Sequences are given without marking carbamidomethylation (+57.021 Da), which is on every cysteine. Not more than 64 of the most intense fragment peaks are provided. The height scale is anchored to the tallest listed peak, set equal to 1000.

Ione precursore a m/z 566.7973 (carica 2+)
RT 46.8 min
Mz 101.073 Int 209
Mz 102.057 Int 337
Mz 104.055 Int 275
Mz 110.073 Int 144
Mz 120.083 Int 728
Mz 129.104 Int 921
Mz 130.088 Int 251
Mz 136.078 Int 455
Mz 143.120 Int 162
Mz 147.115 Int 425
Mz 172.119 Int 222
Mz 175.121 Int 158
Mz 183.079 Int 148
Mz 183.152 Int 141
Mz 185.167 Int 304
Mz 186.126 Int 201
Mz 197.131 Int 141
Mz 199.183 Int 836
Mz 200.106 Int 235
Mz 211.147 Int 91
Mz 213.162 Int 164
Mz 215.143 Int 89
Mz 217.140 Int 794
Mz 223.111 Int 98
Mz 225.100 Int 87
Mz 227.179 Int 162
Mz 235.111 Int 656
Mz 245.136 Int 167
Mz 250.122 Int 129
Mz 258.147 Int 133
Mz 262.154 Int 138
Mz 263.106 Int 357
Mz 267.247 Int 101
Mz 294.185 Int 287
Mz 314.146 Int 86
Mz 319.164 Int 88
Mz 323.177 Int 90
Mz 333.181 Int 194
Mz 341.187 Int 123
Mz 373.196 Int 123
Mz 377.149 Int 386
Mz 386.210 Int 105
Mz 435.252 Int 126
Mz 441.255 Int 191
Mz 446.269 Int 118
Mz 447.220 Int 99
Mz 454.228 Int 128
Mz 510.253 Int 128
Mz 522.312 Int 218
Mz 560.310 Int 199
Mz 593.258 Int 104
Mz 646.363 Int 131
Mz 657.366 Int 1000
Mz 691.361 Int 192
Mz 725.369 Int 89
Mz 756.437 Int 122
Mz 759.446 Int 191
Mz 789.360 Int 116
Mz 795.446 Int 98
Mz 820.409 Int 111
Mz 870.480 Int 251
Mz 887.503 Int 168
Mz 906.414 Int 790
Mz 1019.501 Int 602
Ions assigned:
- 101.073: Q immonium
- 120.083: F immonium
- 129.104: y1-H2O
- 130.088: y1-NH3
- 147.115: y1
- 186.126: y2-H2O
- 235.111: a2
- 263.106: b2
- 319.164: y3
- 377.149: b3
- 447.220: y4
- 560.310: y5
- 657.366: y6
- 756.437: y7
- 870.480: y8
Call: DFNVPLQDGK (prob. 0.99)
Elemental formula: C50H77N13O17
Calculated mass: 1131.5560 Da
Share of listed intensity explained: 37%
Bonds covered: 7 of 9
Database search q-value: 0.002
Observed mass: 1131.580 Da
Cleavage: one end was not made by the enzyme
Residues the ladder does not order: D1-F2, D8-G9

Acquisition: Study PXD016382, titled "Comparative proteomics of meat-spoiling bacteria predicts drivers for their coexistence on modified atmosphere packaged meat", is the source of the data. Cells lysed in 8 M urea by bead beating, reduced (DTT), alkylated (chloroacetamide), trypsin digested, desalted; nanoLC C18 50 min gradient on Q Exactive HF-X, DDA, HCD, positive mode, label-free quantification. The sample: material: bacterial cells; medium: meat simulation medium; time: exponential growth phase. Protein digestion was performed with trypsin. Precursors were fragmented using HCD; instrument: Q Exactive HF-X.